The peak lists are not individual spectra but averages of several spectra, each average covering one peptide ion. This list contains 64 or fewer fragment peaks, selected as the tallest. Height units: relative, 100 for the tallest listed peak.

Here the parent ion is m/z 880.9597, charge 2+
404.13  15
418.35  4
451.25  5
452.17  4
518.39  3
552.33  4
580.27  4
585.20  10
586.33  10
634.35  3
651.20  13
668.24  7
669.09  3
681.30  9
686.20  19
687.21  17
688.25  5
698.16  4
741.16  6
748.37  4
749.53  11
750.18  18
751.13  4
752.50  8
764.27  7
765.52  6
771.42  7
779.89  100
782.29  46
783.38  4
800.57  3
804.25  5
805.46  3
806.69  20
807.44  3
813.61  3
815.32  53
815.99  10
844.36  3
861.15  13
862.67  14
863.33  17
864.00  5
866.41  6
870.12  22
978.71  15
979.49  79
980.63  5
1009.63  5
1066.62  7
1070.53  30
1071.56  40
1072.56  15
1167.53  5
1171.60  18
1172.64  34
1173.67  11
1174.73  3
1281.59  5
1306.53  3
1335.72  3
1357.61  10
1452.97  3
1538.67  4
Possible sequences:
#1 [iTRAQ8plex]-VNYANISTNNYAL [high, 99%]
Formula: C71[13C]7H121N20[15N]O25
Monoisotopic mass: 1759.9048 Da
Share of listed intensity explained: 26%
Bonds covered: 9 of 12
Residues the ladder does not order: N10-L13
Marked peaks: 782.29 -> y7; 1009.63 -> y9; 1357.61 -> y12; 404.13 -> b1; 518.39 -> b2; 681.30 -> b3; 752.50 -> b4; 866.41 -> b5; 979.49 -> b6; 1066.62 -> b7; 1167.53 -> b8; 1281.59 -> b9; 764.27 -> y7-H2O; 783.38 -> y7 M+1; 980.63 -> b6 M+1

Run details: Organism: Arabidopsis thaliana. Fragmentation was done with CID. The fragment scans are low resolution (about ±0.5 m/z).